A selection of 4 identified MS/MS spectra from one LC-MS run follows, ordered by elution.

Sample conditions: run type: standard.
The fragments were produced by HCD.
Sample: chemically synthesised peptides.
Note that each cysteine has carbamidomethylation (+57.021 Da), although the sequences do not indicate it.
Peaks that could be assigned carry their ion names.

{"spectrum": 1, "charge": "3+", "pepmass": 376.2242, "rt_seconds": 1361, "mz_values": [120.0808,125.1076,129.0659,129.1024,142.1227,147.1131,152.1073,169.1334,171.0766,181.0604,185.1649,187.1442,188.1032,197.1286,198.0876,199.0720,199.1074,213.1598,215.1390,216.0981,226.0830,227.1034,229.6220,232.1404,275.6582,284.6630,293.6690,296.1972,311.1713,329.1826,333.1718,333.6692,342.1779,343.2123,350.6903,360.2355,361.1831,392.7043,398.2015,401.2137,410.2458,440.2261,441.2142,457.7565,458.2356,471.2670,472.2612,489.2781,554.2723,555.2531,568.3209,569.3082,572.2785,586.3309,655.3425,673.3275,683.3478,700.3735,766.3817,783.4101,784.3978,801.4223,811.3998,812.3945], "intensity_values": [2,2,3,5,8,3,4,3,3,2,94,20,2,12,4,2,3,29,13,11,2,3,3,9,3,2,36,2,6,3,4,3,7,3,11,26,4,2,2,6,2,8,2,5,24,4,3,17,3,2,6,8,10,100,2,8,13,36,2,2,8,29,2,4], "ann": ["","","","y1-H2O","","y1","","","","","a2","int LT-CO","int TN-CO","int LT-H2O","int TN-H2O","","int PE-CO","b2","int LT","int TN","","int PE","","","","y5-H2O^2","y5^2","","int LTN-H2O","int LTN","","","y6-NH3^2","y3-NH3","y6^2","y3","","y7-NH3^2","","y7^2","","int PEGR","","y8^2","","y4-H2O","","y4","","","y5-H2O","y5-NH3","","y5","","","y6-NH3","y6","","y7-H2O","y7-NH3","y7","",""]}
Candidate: LVLTNPEGRK
Confidence: 0.99
Alternatives: none in contention
Calculated monoisotopic mass: 1125.6506 Da
Observed mass: 1125.651 Da

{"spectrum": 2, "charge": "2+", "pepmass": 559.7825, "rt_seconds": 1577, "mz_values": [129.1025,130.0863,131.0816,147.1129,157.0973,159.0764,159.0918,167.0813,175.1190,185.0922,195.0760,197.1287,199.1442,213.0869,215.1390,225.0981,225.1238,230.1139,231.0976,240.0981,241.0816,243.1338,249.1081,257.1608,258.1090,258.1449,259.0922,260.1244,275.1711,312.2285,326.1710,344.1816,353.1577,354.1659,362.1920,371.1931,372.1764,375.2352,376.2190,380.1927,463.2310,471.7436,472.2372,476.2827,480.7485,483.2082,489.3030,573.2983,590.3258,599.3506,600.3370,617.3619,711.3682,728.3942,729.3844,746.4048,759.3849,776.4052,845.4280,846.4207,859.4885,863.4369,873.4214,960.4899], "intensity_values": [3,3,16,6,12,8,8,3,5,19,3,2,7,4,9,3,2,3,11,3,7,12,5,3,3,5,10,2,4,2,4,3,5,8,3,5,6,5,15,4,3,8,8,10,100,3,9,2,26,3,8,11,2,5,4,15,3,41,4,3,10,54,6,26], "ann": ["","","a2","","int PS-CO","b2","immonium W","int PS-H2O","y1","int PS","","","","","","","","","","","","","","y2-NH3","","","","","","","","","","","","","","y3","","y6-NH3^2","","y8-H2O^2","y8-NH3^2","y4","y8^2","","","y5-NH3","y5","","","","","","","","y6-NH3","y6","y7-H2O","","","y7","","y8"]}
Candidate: SAPSWNTTVR
Confidence: 0.99
Alternatives: none in contention
Calculated monoisotopic mass: 1117.5516 Da
Observed mass: 1117.550 Da

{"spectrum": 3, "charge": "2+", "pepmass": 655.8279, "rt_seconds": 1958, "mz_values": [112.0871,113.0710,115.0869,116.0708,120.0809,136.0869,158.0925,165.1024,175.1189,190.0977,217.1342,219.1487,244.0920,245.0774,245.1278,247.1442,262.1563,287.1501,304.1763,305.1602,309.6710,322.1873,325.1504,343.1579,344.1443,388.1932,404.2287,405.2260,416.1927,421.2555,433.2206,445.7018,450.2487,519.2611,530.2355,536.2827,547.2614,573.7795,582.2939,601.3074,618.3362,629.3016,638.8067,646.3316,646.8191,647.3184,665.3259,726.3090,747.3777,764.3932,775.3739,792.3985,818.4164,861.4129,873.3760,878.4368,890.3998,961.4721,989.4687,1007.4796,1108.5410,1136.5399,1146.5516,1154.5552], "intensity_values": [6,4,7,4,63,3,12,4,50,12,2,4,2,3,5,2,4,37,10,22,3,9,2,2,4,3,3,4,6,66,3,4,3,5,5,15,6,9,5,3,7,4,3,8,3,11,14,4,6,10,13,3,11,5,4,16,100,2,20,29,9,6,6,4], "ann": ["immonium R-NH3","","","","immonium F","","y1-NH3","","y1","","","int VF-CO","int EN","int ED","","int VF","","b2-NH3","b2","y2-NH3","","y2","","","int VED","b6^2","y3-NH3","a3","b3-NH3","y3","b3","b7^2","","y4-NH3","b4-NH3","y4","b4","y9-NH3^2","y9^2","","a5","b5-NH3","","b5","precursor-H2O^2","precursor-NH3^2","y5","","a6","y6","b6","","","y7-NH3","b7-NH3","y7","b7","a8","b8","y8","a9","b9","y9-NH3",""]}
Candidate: FRENVEDVFR
Confidence: 0.99
Alternatives: none in contention
Calculated monoisotopic mass: 1309.6415 Da
Observed mass: 1309.641 Da

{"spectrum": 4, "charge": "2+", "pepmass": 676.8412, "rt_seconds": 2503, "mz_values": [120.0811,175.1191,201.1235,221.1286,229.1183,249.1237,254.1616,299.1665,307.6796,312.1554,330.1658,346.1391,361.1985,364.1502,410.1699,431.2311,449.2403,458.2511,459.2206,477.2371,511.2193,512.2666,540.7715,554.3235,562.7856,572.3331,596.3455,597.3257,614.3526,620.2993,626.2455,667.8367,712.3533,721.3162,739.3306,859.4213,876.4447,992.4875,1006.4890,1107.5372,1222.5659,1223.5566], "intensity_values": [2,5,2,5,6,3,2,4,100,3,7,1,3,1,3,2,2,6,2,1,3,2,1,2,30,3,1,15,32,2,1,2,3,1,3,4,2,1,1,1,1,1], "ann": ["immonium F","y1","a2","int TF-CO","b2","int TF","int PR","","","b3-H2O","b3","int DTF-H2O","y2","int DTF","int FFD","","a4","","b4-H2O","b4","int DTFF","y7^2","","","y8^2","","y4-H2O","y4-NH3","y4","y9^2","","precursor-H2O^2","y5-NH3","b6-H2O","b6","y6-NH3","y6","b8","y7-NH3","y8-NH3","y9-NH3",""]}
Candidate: LDTFFDPRWR
Confidence: 0.99
Alternatives: none in contention
Calculated monoisotopic mass: 1351.6673 Da
Observed mass: 1351.668 Da